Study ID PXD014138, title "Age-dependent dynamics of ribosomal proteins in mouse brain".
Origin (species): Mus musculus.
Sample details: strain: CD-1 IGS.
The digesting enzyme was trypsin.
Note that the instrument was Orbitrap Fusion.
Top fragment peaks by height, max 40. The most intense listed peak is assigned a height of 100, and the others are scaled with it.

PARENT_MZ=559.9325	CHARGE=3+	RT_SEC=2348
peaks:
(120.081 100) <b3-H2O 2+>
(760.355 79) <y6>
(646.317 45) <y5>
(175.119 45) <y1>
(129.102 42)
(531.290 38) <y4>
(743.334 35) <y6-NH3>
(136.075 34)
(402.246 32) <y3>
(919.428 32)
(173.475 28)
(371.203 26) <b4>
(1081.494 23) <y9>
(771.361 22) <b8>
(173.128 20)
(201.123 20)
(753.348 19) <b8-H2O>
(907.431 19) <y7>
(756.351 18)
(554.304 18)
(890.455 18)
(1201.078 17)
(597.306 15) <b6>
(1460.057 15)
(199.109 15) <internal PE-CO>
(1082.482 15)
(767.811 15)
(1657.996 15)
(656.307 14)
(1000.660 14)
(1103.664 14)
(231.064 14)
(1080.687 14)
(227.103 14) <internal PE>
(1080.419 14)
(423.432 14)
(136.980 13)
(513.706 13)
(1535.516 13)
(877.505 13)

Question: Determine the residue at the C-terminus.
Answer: Arginine, written R.

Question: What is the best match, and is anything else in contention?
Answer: AKGNPESSFNDENLR
Confidence in the match: near certain

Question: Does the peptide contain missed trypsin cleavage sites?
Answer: The count is 1, after K2.

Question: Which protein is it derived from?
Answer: Cytochrome P450 2D11 (Cyp2d11, P24457), residues 285 to 299 (shared; other genes: 2).